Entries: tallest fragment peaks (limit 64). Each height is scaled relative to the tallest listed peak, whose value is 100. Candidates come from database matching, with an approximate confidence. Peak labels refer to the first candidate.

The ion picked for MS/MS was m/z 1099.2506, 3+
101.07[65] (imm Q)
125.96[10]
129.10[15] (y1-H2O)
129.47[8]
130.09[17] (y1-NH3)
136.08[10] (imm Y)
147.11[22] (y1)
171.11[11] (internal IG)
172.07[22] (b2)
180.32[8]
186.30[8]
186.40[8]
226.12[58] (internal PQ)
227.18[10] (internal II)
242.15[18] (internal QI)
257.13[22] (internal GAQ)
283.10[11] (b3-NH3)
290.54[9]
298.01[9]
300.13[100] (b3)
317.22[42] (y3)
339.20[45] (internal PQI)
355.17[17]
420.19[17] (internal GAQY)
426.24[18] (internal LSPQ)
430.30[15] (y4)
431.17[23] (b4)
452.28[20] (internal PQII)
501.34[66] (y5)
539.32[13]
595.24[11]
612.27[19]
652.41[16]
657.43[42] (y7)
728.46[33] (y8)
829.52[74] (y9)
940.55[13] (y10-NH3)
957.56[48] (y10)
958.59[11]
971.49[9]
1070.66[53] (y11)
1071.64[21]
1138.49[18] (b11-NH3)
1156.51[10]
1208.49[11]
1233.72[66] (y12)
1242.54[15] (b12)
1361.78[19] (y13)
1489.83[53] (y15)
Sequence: GNQMPDDVNALSPQIIIGAQYIQTAGVALGLK
How sure: 0.50
Alternatives: GNQMPDDVNALSPQIIIGAQYIQTAGVALGIK 0.50
I/L variants: identical fragment masses.

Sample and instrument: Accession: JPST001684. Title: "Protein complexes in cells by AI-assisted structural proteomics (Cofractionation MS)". Sample organism: Bacillus subtilis subsp. subtilis str. 168. Sample conditions: strain: 168. Digestion: trypsin. The instrument used was Q Exactive.